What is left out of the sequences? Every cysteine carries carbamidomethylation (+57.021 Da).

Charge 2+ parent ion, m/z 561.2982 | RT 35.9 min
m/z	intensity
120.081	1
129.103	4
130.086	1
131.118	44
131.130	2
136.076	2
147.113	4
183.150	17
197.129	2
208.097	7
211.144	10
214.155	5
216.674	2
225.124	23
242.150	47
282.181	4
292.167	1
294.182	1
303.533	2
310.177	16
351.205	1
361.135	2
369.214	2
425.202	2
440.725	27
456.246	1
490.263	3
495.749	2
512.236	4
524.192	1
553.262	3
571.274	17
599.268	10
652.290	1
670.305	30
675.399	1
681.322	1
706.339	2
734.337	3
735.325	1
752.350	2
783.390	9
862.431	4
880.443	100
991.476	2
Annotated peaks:
  147.113 y1
  310.177 y2
  425.202 y3
  512.236 y4
  599.268 y5
  670.305 y6
  783.390 y7
  880.443 y8
  440.725 y8++
  242.150 b2
  129.103 y1-H2O
  130.086 y1-NH3
  292.167 y2-H2O
  652.290 y6-H2O
  862.431 y8-H2O
  991.476 y9-NH3
  495.749 y9-H2O++
  225.124 b2-NH3
  214.155 a2
  183.150 internal PI-CO
  211.144 internal PI
  282.181 internal PIA
  361.135 internal ASSD
  369.214 internal PIAS
  456.246 internal PIASS
  571.274 internal PIASSD
  136.076 Y immonium
Leading candidate: LQPIASSDYK
Conf.: 99%
Close rivals: nothing close
Elemental formula: C50H80N12O17; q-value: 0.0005; Protein: ABC transporter substrate-binding protein (KB449_19570, A0ABT6TMN1)

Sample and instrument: The sample is from Cohnella sp. Experimental condition: strain: 56 VKM B-36720; genome: JAZDQE000000000; material: culture supernatant (secretome); extract: in-gel tryptic digest. Digestion was done with trypsin. Peptides were fragmented with HCD and the spectra were recorded on Q Exactive HF.